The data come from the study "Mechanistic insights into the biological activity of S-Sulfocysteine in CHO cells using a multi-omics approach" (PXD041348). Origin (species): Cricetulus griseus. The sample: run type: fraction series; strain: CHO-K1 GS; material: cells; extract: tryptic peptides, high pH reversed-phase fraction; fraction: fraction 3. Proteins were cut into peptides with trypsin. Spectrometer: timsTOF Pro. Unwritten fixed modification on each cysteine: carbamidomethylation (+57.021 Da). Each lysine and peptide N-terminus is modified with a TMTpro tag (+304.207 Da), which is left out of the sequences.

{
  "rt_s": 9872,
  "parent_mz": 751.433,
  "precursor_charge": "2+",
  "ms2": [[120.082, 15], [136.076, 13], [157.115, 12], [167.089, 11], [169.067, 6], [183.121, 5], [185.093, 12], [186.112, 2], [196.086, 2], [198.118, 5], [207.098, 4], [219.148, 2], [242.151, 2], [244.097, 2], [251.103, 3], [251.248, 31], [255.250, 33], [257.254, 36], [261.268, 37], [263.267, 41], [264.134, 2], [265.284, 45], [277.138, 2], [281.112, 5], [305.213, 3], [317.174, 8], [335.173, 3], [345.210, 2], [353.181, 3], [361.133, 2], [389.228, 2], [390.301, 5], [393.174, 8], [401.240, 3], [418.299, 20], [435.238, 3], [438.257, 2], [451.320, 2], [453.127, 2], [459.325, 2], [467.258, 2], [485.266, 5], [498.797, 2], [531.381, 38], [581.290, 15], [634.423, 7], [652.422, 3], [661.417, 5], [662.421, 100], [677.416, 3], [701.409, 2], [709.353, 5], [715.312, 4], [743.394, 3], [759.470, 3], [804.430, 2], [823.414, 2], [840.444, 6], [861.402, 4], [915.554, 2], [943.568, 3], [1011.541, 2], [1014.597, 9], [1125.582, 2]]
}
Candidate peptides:
1) IIMPPSALDQL [confident, 99%]
Modifications: only the fixed ones | Chemical formula: C62[13C]7H117N13[15N]2O19S | Share of listed intensity explained: 35% | Bonds covered: 6 of 10 | Protein's organism: Cricetulus griseus | Observed mass: 1500.851 Da
What each peak is:
  242.151 y2-H2O
  305.213 tag ion
  353.181 internal PPSA
  390.301 a1
  418.299 b1
  531.381 b2
  581.290 internal PPSALD
  634.423 a3
  662.421 b3
  743.394 y7
  759.470 b4
  823.414 y8-NH3
  840.444 y8
  943.568 b6
  1014.597 b7